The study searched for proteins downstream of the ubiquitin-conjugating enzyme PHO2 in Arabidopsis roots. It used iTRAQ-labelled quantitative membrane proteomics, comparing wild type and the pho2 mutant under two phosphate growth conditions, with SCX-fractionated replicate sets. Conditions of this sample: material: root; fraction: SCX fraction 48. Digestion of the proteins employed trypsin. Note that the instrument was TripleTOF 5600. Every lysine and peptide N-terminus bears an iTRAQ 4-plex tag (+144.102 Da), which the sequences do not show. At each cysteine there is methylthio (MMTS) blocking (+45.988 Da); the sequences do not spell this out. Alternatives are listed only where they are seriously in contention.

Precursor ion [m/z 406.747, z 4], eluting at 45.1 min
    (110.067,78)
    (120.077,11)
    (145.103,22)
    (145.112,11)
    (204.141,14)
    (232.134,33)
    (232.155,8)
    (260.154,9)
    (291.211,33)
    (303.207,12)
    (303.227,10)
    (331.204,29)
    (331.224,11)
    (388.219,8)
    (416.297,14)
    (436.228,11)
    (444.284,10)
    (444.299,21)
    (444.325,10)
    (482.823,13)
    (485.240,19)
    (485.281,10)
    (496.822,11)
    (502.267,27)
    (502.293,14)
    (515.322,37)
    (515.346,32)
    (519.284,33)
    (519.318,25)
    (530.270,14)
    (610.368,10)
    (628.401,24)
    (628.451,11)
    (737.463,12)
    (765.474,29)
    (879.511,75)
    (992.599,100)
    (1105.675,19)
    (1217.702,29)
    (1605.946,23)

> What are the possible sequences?
SVIALHNLINNK (prob. 99%)

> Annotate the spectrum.
y1+ +K = 291.211; y3++ +NN = 260.154; b2+ +SV = 331.204; b3+ +I = 444.299; b4+ +A = 515.322; b6+ +LH = 765.474; b7+ +N = 879.511; b8+ +L = 992.599; b9+ +I = 1105.675; b10++ +N = 610.368; y3-NH3+ = 502.267; a3+ = 416.297; internal ALHN = 436.228

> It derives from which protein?
26S proteasome non-ATPase regulatory subunit 7 homolog A (RPN8A, O24412), residues 276 to 287 (shared; other genes: 2).

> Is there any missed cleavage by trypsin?
Zero.

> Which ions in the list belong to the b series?
b2, b3, b4, b6, b7, b8, b9 and b10.